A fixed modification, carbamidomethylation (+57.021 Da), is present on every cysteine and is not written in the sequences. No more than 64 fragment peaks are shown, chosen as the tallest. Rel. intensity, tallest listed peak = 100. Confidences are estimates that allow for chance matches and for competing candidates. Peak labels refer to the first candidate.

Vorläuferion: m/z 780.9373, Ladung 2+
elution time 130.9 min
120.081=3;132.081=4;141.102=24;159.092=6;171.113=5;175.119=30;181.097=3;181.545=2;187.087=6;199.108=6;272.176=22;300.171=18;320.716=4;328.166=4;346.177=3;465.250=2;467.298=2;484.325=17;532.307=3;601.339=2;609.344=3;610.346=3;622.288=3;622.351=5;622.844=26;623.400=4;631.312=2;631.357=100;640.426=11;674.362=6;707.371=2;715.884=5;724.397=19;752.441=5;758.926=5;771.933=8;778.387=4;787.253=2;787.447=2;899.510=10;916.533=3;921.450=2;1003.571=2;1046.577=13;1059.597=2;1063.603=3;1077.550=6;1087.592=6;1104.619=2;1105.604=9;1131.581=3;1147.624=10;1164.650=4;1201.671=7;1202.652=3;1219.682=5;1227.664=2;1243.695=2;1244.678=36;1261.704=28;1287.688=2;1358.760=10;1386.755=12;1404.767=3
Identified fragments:
175.119 y1
484.325 y4
640.426 y5
916.533 y7
1063.603 y8
532.307 y8++
1164.650 y9
1261.704 y10
631.357 y10++
724.397 y11++
300.171 b2
921.450 b7
1077.550 b8
1287.688 b10
1386.755 b11
467.298 y4-NH3
623.400 y5-NH3
752.441 y6-NH3
899.510 y7-NH3
1046.577 y8-NH3
1147.624 y9-NH3
1243.695 y10-H2O
1244.678 y10-NH3
622.351 y10-H2O++
622.844 y10-NH3++
715.884 y11-NH3++
272.176 a2
1358.760 a11
771.933 prec-H2O++
171.113 int(PT-CO)
181.097 int(PT-H2O)
199.108 int(PT)
328.166 int(PTF-H2O)
346.177 int(PTF)
622.288 int(PTFFE)
778.387 int(PTFFER)
120.081 immonium F
159.092 immonium W
Peptide matches:
1) LWPTFFERPLVR [99%]
Mods: none; Error: -0.8 ppm; Backbone bonds with an ion: 9 of 11; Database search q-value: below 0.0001

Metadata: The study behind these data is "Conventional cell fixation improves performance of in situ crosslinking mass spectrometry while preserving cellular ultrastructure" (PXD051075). The study covers Escherichia coli and Homo sapiens. The sample: strain: A549; material: cells; treatment: no fixation; dose: 1 mM labeling reagent; time: 30 min labeling; medium: Ham's F-12K with 10% FBS. Proteolysis was carried out with trypsin. The spectra come from Orbitrap Eclipse, and fragmentation was by HCD.